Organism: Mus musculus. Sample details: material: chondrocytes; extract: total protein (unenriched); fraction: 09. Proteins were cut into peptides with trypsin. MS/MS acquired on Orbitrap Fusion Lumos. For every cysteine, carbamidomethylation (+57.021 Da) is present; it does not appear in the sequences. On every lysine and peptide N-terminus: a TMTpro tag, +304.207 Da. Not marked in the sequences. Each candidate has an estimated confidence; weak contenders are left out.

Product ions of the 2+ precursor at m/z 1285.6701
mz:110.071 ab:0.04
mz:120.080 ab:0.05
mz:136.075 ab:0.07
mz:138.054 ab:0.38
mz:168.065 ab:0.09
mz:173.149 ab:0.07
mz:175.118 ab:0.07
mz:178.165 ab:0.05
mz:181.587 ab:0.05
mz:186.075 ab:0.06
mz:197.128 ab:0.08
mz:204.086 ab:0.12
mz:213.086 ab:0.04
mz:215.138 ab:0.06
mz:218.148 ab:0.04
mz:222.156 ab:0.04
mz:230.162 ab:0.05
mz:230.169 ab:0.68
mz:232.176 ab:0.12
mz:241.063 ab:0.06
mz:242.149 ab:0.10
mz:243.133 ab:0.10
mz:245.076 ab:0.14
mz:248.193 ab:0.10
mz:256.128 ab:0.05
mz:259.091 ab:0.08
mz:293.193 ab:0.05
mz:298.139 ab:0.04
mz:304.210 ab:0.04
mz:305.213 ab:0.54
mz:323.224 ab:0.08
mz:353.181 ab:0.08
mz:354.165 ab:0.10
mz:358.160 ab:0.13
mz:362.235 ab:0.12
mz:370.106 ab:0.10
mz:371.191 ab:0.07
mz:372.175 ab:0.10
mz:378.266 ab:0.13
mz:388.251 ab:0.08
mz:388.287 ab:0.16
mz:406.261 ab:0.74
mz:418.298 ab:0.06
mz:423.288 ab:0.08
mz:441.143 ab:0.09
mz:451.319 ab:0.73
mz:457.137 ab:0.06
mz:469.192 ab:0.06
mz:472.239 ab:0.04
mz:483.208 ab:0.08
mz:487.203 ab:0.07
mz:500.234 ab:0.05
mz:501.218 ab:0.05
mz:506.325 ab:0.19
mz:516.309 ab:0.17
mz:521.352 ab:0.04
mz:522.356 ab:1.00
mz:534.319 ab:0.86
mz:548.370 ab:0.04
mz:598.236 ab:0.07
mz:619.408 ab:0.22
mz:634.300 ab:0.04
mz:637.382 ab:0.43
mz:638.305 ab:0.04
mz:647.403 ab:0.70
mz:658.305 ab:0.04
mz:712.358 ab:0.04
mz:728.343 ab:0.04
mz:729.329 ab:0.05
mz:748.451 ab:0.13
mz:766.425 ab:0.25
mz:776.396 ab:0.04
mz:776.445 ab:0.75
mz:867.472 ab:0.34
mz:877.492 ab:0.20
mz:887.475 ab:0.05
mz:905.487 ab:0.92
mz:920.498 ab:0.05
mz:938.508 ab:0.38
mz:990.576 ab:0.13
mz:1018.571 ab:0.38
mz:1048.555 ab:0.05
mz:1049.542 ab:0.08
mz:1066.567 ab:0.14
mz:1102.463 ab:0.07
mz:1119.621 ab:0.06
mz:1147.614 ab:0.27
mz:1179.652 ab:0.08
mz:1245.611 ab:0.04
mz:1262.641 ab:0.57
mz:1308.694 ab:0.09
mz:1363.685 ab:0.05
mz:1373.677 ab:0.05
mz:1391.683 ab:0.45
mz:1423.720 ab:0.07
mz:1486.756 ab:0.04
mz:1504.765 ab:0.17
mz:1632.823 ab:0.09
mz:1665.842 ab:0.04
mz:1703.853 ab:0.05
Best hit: TQLEELEDELQATEDAK - secure
Chemical formula: C97[13C]14H182N22[15N]4O42; Monoisotopic mass: 2569.3256 Da; Precursor error: +0.0 ppm; Explained intensity: 77%; Backbone bonds with an ion: 16 of 16; Observed mass: 2569.326 Da; Order taken from the database: none
Assignments: internal LE-CO = 215.138; internal QL = 242.149; internal LE = 243.133; internal ED = 245.076; internal EE = 259.091; intact tag = 305.213; internal QLE-H2O = 353.181; internal LEE-H2O = 354.165; internal LED = 358.160; internal QLE = 371.191; internal LEE = 372.175; a1 = 378.266; b1 = 406.261; y1 = 451.319; internal ELED = 487.203; internal QLEE = 500.234; internal EELE = 501.218; a2 = 506.325; b2-H2O = 516.309; y2 = 522.356; b2 = 534.319; a3 = 619.408; y3 = 637.382; b3 = 647.403; y10^2 = 712.358; a4 = 748.451; y4 = 766.425; b4 = 776.445; y5 = 867.472; a5 = 877.492; b5-H2O = 887.475; b5 = 905.487; y6-H2O = 920.498; y6 = 938.508; a6 = 990.576; b6 = 1018.571; y7-H2O = 1048.555; y7-NH3 = 1049.542; y7 = 1066.567; a7 = 1119.621; b7 = 1147.614; y8 = 1179.652; b8-NH3 = 1245.611; b8 = 1262.641; y9 = 1308.694; a9 = 1363.685; b9-H2O = 1373.677; b9 = 1391.683; y10 = 1423.720; b10-H2O = 1486.756; b10 = 1504.765; b11 = 1632.823; y12 = 1665.842; b12 = 1703.853